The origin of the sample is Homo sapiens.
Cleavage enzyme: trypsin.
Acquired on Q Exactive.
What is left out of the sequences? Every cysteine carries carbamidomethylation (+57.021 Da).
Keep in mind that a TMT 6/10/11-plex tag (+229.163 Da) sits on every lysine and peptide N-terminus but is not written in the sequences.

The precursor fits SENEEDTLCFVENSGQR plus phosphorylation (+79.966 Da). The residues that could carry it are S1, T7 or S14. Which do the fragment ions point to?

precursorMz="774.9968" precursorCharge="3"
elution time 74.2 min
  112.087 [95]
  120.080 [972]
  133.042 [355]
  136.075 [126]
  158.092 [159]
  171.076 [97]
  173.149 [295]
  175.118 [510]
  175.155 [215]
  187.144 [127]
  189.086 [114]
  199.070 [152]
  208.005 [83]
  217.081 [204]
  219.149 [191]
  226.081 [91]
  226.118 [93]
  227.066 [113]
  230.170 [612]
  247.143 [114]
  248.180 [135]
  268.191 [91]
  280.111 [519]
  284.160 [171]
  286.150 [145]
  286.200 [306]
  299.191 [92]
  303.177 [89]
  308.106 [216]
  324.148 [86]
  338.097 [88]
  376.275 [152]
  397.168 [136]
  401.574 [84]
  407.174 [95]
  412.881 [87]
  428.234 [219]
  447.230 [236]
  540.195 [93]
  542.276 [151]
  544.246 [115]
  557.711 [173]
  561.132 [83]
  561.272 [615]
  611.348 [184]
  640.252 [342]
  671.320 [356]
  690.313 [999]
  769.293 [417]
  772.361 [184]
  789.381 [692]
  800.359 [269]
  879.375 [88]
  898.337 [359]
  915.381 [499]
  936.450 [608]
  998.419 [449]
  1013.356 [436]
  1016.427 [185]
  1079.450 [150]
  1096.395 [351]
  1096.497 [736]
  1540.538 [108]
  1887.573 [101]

Looking at b4 at 769.293, b5 at 898.337 and b6 at 1013.356, the match is with S1, not with T7. On the basis of y5 at 561.272, y6 at 690.313 and y7 at 789.381, the site that fits is S1, not S14. With the modification at S1, the peptide reads S(ph)ENEEDTLCFVENSGQR.

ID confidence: 99%
Peak identities: 112.087 -> Imm-R-NH3, 120.080 -> Imm-F, 133.042 -> Imm-C(cam), 158.092 -> y1-NH3, 175.118 -> y1, 189.086 -> internal DT-CO, 199.070 -> internal DT-H2O, 217.081 -> internal DT, 219.149 -> internal FV-CO, 230.170 -> tag ion, 247.143 -> internal FV, 280.111 -> internal CF-CO, 286.150 -> y2-NH3, 303.177 -> y2, 308.106 -> internal CF, 397.168 -> b1, 407.174 -> internal CFV, 428.234 -> b2-H3PO4, 447.230 -> y4, 542.276 -> b3-H3PO4, 544.246 -> y5-NH3, 561.272 -> y5, 640.252 -> b3, 671.320 -> b4-H3PO4, 690.313 -> y6, 769.293 -> b4, 772.361 -> y7-NH3, 789.381 -> y7, 800.359 -> b5-H3PO4, 898.337 -> b5, 915.381 -> b6-H3PO4, 936.450 -> y8, 1013.356 -> b6, 1016.427 -> b7-H3PO4, 1079.450 -> y9-NH3, 1096.395 -> b7-H2O